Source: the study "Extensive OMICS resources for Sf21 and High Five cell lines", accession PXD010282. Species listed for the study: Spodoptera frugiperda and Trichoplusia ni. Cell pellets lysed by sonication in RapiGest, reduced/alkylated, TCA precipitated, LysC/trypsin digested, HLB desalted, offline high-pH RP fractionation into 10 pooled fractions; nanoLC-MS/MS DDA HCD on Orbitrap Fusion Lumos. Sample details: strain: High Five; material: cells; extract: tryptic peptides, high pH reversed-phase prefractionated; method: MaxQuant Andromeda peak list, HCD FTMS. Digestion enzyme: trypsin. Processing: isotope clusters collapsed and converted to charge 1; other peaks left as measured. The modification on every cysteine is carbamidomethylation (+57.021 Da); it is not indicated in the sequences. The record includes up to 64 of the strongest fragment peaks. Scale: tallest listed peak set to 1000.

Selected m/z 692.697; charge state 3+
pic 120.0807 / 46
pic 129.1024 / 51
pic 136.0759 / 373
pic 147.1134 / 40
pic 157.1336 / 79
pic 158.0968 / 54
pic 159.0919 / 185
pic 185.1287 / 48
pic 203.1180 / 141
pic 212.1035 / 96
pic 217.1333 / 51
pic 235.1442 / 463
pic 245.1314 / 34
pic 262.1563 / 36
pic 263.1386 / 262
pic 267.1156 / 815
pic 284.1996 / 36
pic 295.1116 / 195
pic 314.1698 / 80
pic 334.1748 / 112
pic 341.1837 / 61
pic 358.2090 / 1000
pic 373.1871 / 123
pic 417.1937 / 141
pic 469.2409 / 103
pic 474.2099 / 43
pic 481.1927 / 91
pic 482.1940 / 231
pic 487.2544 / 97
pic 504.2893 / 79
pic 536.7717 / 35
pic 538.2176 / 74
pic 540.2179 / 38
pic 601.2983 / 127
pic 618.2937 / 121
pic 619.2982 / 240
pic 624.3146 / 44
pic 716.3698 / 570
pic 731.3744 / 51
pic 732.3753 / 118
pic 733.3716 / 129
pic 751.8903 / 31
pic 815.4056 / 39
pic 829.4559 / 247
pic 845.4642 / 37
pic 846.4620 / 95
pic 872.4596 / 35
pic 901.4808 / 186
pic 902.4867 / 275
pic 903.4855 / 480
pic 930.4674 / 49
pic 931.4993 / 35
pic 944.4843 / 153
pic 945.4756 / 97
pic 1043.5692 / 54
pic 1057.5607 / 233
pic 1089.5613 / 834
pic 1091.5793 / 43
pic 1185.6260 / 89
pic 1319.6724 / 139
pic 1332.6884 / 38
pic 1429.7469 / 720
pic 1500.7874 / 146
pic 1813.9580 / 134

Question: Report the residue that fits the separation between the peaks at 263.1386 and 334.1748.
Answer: The interval measures 71.0362 and matches alanine (A), residue mass 71.0371.

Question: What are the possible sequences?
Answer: YVALEAPFQLDLPDSNRK
Confidence: 0.99

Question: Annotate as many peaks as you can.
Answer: y1 +K 147.1134, y4 +SNR 504.2893, y6 +PD 716.3698, y7 +L 829.4559, y8 +D 944.4843, y9 +L 1057.5607, y10 +Q 1185.6260, y11 +F 1332.6884, y12 +P 1429.7469, y13 +A 1500.7874, y14^2 +E 815.4056, y16 +AL 1813.9580, b2 +YV 263.1386, b3 +A 334.1748, y1-H2O 129.1024, y4-NH3 487.2544, y5-H2O 601.2983, b2-H2O 245.1314, a2 235.1442, internal-VAL 284.1996, internal-ALE 314.1698, internal-PFQ 373.1871, imm. F 120.0807, imm. Y 136.0759

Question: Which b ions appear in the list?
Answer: b2 and b3.

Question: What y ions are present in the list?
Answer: y1, y4, y6, y7, y8, y9, y10, y11, y12, y13, y14 and y16.